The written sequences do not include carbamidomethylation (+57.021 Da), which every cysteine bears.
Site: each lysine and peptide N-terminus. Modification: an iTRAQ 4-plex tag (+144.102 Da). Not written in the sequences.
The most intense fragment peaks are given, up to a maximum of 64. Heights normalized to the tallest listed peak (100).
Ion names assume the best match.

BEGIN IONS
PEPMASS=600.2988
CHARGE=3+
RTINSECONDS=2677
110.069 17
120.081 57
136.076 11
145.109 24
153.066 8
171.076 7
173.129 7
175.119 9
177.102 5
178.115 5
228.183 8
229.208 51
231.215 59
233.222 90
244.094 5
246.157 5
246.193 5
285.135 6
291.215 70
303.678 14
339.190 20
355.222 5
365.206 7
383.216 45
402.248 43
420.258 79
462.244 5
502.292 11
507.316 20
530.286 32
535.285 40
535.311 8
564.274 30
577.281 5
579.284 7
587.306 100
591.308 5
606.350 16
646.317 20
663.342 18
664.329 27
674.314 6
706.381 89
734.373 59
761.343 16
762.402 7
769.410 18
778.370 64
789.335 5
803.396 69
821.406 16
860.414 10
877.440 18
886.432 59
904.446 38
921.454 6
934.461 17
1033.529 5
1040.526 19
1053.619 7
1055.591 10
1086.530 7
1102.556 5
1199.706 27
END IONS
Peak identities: 291.215 is y1 +K | 420.258 is y2 +E | 535.285 is y3 +D | 664.329 is y4 +E | 778.370 is y5 +N | 877.440 is y6 +V | 246.157 is b1 +T | 383.216 is b2 +H | 530.286 is b3 +F | 587.306 is b4 +G | 734.373 is b5 +F | 821.406 is b6 +S | 402.248 is y2-H2O | 646.317 is y4-H2O | 761.343 is y5-NH3 | 860.414 is y6-NH3 | 365.206 is b2-H2O | 803.396 is b6-H2O | 904.446 is b7-H2O | 355.222 is a2 | 502.292 is a3 | 706.381 is a5 | 244.094 is internal-NE | 285.135 is internal-HF | 120.081 is imm F | 145.109 is whole tag
Assignment: THFGFSTVNEDEK
Assignment confidence: confident, 99%
Also possible: n/a
PTMs: only the fixed ones
Elemental formula: C74[13C]6H119N19[15N]2O26
Share of listed intensity explained: 60%
Bond coverage: 12 of 12
Organism: Neisseria gonorrhoeae
Precursor neutral mass: 1797.875 Da

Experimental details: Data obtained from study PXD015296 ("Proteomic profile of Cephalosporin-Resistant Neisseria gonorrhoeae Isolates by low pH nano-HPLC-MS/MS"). Species: Neisseria gonorrhoeae. The study compares the whole-cell proteomes of three extended-spectrum cephalosporin-resistant Neisseria gonorrhoeae clinical isolates with the susceptible reference strain ATCC 49226 to explore resistance mechanisms. All four strains were labelled with iTRAQ 4plex, mixed, and fractionated by high-pH reversed-phase chromatography before low-pH nano-LC-MS/MS. Sample conditions: material: cells; medium: GC agar; time: 20 h growth; extract: whole-cell lysate, tryptic peptides; itraq channels: reference strain ATCC 49226 (114) and three cephalosporin-resistant clinical isolates (115, 116, 117). The protease here was trypsin. Instrument: Q Exactive.